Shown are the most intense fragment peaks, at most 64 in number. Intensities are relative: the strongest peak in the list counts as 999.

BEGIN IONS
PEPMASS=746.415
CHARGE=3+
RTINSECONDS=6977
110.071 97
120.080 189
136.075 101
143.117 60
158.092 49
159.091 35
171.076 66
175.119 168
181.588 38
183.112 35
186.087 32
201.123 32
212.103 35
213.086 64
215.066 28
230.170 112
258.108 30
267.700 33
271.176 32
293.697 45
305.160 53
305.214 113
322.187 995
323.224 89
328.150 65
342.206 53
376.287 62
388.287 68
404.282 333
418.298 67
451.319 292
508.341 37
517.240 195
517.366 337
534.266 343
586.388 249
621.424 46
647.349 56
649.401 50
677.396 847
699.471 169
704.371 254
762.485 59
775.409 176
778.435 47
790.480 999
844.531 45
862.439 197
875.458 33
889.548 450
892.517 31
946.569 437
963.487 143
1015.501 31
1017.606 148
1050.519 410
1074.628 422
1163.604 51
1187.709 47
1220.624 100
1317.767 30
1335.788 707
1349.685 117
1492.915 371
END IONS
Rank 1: (tmtpro)-VIC(cam)LVGAGISTSAGIPDFR - 99%
PTMs: a TMTpro tag on the N-terminus and carbamidomethylation on C3; Elemental formula: C93[13C]7H166N24[15N]2O29S; Calculated mass: 2236.2210 Da; Backbone bonds with an ion: 17 of 18; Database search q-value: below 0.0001; From protein: NAD-dependent protein deacetylase sirtuin-2 (Sirt2, Q8VDQ8); Position in protein: 79-97; Measured neutral mass: 2236.223 Da
Labelled peaks: 790.480 [b4], 322.187 [y2], 677.396 [b3], 889.548 [b5], 946.569 [b6], 1074.628 [b8], 1050.519 [y10], 534.266 [y4], 517.366 [b2], 404.282 [b1], 704.371 [y6], 862.439 [y8], 517.240 [y4-NH3], 120.080 [imm(F)], 775.409 [y7], 175.119 [y1], 1017.606 [b7], 963.487 [y9], 305.214 [intact tag], 1220.624 [y12], 213.086 [internal-PD], 376.287 [a1], 762.485 [a4], 647.349 [y5], 305.160 [y2-NH3], 1163.604 [y11], 649.401 [a3], 158.092 [y1-NH3], 1187.709 [b9], 183.112 [internal-IS-H2O], 201.123 [internal-IS], 186.087 [internal-GAG]

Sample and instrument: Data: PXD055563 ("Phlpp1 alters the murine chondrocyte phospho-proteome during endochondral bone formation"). Sample species: Mus musculus. Sample details: material: chondrocytes; extract: total protein (unenriched); fraction: 09. Proteins were cut into peptides with trypsin. The mass spectrometer was Orbitrap Fusion Lumos.